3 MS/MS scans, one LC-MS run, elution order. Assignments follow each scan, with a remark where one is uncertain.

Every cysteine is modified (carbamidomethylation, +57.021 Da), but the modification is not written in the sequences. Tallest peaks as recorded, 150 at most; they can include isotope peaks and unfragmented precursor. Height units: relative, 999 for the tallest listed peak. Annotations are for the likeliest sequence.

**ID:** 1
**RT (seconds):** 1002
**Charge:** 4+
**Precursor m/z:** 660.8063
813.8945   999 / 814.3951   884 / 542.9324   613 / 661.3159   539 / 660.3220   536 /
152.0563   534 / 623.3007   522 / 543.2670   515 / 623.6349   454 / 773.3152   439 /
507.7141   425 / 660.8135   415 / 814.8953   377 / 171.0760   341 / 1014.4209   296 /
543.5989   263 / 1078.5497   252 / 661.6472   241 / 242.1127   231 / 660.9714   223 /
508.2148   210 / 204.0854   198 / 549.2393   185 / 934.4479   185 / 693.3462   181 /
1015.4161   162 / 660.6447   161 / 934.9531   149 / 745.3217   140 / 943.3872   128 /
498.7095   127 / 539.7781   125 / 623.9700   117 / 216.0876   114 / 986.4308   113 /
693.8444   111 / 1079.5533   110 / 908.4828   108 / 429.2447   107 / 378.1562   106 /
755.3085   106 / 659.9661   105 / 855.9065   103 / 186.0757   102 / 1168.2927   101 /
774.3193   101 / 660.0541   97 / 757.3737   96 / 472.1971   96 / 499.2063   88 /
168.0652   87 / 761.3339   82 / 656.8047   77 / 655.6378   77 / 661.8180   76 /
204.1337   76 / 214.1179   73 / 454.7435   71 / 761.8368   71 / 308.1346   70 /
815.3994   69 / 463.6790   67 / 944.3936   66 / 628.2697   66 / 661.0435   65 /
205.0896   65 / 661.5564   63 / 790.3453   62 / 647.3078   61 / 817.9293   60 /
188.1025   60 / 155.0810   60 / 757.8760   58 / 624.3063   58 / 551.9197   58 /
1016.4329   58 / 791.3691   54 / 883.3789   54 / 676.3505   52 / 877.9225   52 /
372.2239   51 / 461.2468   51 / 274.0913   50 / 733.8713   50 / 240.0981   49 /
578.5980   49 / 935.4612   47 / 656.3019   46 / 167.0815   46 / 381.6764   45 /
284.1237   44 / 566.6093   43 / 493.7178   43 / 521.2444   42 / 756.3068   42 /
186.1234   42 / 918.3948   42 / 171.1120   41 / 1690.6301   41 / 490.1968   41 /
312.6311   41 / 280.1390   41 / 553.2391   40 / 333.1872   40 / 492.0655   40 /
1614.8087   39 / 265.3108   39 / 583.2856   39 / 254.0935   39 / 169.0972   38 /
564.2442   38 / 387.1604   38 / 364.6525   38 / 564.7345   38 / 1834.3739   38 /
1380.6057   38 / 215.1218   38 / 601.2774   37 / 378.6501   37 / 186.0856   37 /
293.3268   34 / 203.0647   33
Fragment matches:
m/z 813.8945: y18++
m/z 814.3951: y18++ isotope
m/z 542.9324: y18+++
m/z 623.3007: y21+++
m/z 543.2670: y18+++ isotope
m/z 623.6349: y21+++ isotope
m/z 773.3152: b8+
m/z 507.7141: b11++
m/z 814.8953: y18++ 2nd isotope
m/z 171.0760: int P[+15.9949]G
m/z 1014.4209: b11+
m/z 543.5989: y18+++ 2nd isotope
m/z 1078.5497: y12+
m/z 242.1127: int P[+15.9949]GA
m/z 508.2148: b11++ isotope
m/z 549.2393: int P[+15.9949]GAP[+15.9949]GH
m/z 934.4479: y21++
m/z 693.3462: y15++
m/z 1015.4161: b11+ isotope
m/z 934.9531: y21++ isotope
m/z 745.3217: a8+
m/z 943.3872: b10+
m/z 498.7095: b11-H2O++
m/z 539.7781: y12++
m/z 623.9700: y21+++ 2nd isotope
m/z 986.4308: a11+
m/z 693.8444: y15++ isotope
m/z 1079.5533: y12+ isotope
m/z 908.4828: y10+
m/z 429.2447: y5+
m/z 378.1562: b8-H2O++
m/z 755.3085: b8-H2O+
m/z 774.3193: b8+ isotope
m/z 757.3737: y17++
m/z 472.1971: b10++
m/z 499.2063: b11-H2O++ isotope
m/z 204.1337: y2+
m/z 454.7435: y10++
m/z 308.1346: int P[+15.9949]GH
m/z 815.3994: y18++ 3rd isotope
m/z 463.6790: b10-NH3++
m/z 944.3936: b10+ isotope
m/z 628.2697: b14++
m/z 155.0810: int GP
m/z 757.8760: y17++ isotope
m/z 624.3063: y21+++ 3rd isotope
m/z 877.9225: y20++
m/z 372.2239: y4+
m/z 935.4612: y21++ 2nd isotope
m/z 656.3019: prec-H2O++++
m/z 284.1237: int P[+15.9949]GP[+15.9949]
m/z 566.6093: y19+++
m/z 756.3068: b8-H2O+ isotope
m/z 186.1234: y2-H2O+
m/z 333.1872: y8-NH3++
m/z 169.0972: int PA
m/z 564.2442: b12++
m/z 387.1604: b8++
m/z 378.6501: b8-NH3++
Peptide call: GDRGENGSP[+15.9949]GAP[+15.9949]GAP[+15.9949]GHP[+15.9949]GP[+15.9949]P[+15.9949]GPVGPAGK
Estimated confidence: less likely, 20%
Alternatives: GDRGENGSP[+15.9949]GAP[+15.9949]GAP[+15.9949]GHP[+15.9949]GPP[+15.9949]GP[+15.9949]VGPAGK (less likely, 20%)
Observed mass: 2639.196 Da

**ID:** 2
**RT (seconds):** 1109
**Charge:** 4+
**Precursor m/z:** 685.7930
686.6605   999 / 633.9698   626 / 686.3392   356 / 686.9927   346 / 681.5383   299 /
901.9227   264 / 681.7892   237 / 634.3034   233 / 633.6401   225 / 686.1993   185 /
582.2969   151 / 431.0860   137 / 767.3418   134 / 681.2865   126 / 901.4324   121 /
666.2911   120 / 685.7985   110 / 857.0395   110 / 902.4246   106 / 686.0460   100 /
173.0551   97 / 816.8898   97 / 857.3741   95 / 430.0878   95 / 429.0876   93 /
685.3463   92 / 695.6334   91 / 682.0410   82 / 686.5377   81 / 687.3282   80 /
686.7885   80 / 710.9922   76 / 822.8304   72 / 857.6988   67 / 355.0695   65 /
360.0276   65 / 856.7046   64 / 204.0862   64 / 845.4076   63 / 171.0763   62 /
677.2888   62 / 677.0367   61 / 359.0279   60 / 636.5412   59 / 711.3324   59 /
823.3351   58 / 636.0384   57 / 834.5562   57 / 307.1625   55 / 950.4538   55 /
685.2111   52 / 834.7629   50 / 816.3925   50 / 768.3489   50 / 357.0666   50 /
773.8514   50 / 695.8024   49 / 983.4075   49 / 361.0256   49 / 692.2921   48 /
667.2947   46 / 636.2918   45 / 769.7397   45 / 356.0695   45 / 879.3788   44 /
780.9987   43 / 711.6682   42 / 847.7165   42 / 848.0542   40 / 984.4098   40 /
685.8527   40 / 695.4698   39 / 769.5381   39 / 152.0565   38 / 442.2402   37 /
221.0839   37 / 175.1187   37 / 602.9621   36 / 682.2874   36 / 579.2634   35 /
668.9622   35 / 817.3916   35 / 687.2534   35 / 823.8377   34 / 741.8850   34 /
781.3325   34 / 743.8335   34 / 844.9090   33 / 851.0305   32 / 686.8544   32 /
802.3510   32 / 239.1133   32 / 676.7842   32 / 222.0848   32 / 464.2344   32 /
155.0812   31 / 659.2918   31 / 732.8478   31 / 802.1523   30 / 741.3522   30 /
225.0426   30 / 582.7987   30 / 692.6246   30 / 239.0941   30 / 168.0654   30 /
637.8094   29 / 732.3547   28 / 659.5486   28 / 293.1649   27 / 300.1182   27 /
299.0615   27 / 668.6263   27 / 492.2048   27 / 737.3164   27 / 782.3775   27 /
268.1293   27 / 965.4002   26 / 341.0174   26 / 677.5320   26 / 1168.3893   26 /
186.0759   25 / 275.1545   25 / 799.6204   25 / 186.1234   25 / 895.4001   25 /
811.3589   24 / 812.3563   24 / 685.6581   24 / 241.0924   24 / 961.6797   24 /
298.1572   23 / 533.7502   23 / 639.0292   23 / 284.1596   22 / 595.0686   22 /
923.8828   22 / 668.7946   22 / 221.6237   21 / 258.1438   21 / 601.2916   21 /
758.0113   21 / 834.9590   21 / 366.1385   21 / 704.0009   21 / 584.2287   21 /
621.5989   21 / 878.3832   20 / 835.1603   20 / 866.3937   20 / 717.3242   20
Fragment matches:
m/z 681.5383: prec-NH3++++
m/z 681.7892: prec-NH3++++ isotope
m/z 767.3418: y7+
m/z 681.2865: prec-H2O++++
m/z 666.2911: y6+
m/z 857.0395: y24+++ isotope
m/z 173.0551: b2+
m/z 857.3741: y24+++ 2nd isotope
m/z 682.0410: prec-NH3++++ 2nd isotope
m/z 822.8304: y15++
m/z 856.7046: y24+++
m/z 823.3351: y15++ isotope
m/z 768.3489: y7+ isotope
m/z 983.4075: b10+
m/z 692.2921: b20+++
m/z 667.2947: y6+ isotope
m/z 879.3788: y16++
m/z 780.9987: y21+++
m/z 984.4098: b10+ isotope
m/z 682.2874: prec-NH3++++ 3rd isotope
m/z 579.2634: y5+
m/z 823.8377: y15++ 2nd isotope
m/z 781.3325: y21+++ isotope
m/z 464.2344: y4+
m/z 692.6246: b20+++ isotope
m/z 492.2048: b10++
m/z 965.4002: b10-H2O+
m/z 895.4001: y8+
m/z 258.1438: y2-H2O+
Peptide call: GDGGITHSEEIN[+0.9840]GKDSSCQTSDSTEK
Estimated confidence: highly likely, 90%
Alternatives: none close
Mods: deamidation on N12
Calculated mass: 2739.1413 Da
Backbone bonds with an ion: 9 of 25
Observed mass: 2739.143 Da
Order not fixed by the main ion series: G1-D2, G3-I5, T6-E10, N12-C18, S23-K26

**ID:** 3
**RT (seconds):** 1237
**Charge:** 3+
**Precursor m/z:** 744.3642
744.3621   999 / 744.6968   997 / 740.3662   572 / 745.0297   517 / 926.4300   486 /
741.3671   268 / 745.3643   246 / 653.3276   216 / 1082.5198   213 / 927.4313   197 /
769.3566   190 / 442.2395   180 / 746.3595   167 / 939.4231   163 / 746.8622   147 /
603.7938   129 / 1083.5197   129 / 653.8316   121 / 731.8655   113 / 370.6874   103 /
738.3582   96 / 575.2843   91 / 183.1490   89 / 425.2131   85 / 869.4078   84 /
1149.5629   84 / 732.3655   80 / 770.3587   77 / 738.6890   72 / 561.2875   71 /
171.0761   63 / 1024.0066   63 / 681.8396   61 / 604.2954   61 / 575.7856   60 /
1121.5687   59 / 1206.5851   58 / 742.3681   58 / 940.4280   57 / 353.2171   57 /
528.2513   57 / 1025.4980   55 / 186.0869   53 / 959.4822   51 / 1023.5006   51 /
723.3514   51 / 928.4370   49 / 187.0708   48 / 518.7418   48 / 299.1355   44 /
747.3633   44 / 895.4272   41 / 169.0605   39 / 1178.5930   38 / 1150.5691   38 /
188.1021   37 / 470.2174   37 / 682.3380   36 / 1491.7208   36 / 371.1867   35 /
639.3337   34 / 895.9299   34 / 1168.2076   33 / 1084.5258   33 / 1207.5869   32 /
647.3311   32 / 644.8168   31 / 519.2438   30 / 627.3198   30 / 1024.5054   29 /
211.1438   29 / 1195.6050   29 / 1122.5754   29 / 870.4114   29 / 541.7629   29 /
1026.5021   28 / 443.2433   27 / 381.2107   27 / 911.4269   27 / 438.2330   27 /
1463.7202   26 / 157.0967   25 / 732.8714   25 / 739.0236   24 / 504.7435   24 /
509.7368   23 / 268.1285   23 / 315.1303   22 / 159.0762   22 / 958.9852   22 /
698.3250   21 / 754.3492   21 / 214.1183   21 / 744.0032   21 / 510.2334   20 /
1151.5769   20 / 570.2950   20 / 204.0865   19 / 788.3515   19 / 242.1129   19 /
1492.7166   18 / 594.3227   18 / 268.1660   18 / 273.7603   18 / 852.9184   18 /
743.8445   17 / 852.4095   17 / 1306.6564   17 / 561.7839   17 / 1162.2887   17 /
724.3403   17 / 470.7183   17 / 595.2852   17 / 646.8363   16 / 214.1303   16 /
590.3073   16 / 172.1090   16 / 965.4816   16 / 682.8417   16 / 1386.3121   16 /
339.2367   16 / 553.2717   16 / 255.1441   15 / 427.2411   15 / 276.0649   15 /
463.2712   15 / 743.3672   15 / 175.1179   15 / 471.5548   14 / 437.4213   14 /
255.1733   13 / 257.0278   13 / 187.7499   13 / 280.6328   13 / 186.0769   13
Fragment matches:
m/z 744.3621: prec+++
m/z 744.6968: prec+++ isotope
m/z 740.3662: y7+
m/z 745.0297: prec+++ 2nd isotope
m/z 926.4300: y9+
m/z 741.3671: a8+
m/z 745.3643: prec+++ 3rd isotope
m/z 653.3276: b14++
m/z 1082.5198: y11+
m/z 927.4313: y9+ isotope
m/z 769.3566: b8+
m/z 442.2395: y4+
m/z 939.4231: b10+
m/z 603.7938: b13++
m/z 1083.5197: y11+ isotope
m/z 653.8316: b14++ isotope
m/z 731.8655: y15++
m/z 370.6874: y7++
m/z 738.3582: prec-H2O+++
m/z 575.2843: b12++
m/z 183.1490: int PI-CO
m/z 425.2131: y4-NH3+
m/z 869.4078: y8+
m/z 1149.5629: b12+
m/z 732.3655: y15++ isotope
m/z 770.3587: b8+ isotope
m/z 738.6890: prec-H2O+++ isotope
m/z 171.0761: int P[+15.9949]G
m/z 1024.0066: y21++ isotope
m/z 681.8396: b15++
m/z 604.2954: b13++ isotope
m/z 575.7856: b12++ isotope
m/z 1121.5687: a12+
m/z 1206.5851: b13+
m/z 742.3681: a8+ isotope
m/z 940.4280: b10+ isotope
m/z 528.2513: b5+
m/z 1025.4980: y10+
m/z 186.0869: b2+
m/z 1023.5006: y21++
m/z 928.4370: y9+ 2nd isotope
m/z 187.0708: int EG
m/z 518.7418: b11++
m/z 299.1355: int P[+15.9949]GQ
m/z 895.4272: b19++
m/z 169.0605: b2-NH3+
m/z 1178.5930: a13+
m/z 1150.5691: b12+ isotope
m/z 470.2174: b10++
m/z 682.3380: b15++ isotope
m/z 1491.7208: b16+
m/z 371.1867: y7++ isotope
m/z 895.9299: b19++ isotope
m/z 1084.5258: y11+ 2nd isotope
m/z 1207.5869: b13+ isotope
m/z 644.8168: b14-NH3++
m/z 519.2438: b11++ isotope
m/z 627.3198: y6+
m/z 1024.5054: y21++ 2nd isotope
m/z 211.1438: int PI
m/z 1195.6050: y12+
m/z 1122.5754: a12+ isotope
m/z 870.4114: y8+ isotope
m/z 541.7629: y11++
m/z 1026.5021: y10+ isotope
m/z 443.2433: y4+ isotope
m/z 381.2107: int P[+15.9949]GPI
m/z 911.4269: a10+
m/z 438.2330: int P[+15.9949]GPIG
m/z 1463.7202: a16+
m/z 157.0967: int GV
m/z 732.8714: y15++ 2nd isotope
m/z 739.0236: prec-H2O+++ 2nd isotope
m/z 504.7435: y10-NH3++
m/z 509.7368: b11-H2O++
m/z 268.1285: int P[+15.9949]GP
m/z 315.1303: b3+
m/z 159.0762: int EG-CO
m/z 958.9852: y20++
m/z 698.3250: b7+
m/z 214.1183: int GVG
m/z 510.2334: b11-H2O++ isotope
m/z 1151.5769: b12+ 2nd isotope
m/z 570.2950: y5+
m/z 242.1129: int QP[+15.9949]
m/z 1492.7166: b16+ isotope
m/z 268.1660: int GPI
m/z 470.7183: b10++ isotope
m/z 595.2852: b13-NH3++
m/z 646.8363: y13++
m/z 214.1303: int GR
m/z 682.8417: b15++ 2nd isotope
m/z 553.2717: y5-NH3+
m/z 255.1441: y2-NH3+
m/z 743.3672: a8+ 2nd isotope
m/z 175.1179: y1+
Peptide call: GQEGRP[+15.9949]GAP[+15.9949]GPIGVGEP[+15.9949]GQP[+15.9949]GPR
Estimated confidence: more likely than not, 70%
Alternatives: none close
Observed mass: 2230.071 Da

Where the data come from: The proteins had been digested by trypsin. Dissociation method: HCD.